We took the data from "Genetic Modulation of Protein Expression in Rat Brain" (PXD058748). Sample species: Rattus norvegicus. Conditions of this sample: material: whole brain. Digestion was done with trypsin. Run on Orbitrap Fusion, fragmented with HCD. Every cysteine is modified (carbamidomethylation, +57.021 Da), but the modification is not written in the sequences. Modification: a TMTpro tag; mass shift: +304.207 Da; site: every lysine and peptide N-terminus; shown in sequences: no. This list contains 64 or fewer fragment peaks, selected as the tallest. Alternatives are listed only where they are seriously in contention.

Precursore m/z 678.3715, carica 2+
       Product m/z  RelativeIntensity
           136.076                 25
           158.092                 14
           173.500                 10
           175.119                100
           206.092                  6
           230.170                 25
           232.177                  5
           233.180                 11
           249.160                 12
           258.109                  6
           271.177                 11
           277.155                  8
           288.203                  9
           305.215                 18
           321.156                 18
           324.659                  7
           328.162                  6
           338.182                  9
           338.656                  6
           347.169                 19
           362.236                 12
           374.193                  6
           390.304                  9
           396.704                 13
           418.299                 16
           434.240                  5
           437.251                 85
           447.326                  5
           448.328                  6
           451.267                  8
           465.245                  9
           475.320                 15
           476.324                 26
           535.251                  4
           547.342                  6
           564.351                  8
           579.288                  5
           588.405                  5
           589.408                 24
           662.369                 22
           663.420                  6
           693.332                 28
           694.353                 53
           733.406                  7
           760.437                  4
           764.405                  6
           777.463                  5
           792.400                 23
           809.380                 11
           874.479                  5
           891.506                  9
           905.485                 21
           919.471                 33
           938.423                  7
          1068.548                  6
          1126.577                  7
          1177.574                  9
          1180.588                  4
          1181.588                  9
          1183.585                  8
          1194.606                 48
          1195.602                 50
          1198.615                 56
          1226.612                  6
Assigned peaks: y1 +R at 175.119, y2 +I at 288.203, y3 +Y at 451.267, y4 +L at 564.351, y5 +V at 663.420, y6 +N at 777.463, y7 +N at 891.506, b1 +C at 465.245, b2 +N at 579.288, b3 +N at 693.332, b4 +V at 792.400, b5 +L at 905.485, b6 +Y at 1068.548, y1-NH3 at 158.092, y2-NH3 at 271.177, y3-NH3 at 434.240, y6-NH3 at 760.437, y7-NH3 at 874.479, a1 at 437.251, a4 at 764.405, int NNV at 328.162, imm(Y) at 136.076, whole tag at 305.215
Candidate: CNNVLYIR (confident)
Precursor error: -5.0 ppm | Bonds covered: 7 of 7 | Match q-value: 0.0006 | Organism: Rattus norvegicus | Measured neutral mass: 1354.728 Da | Order not fixed by the main ion series: none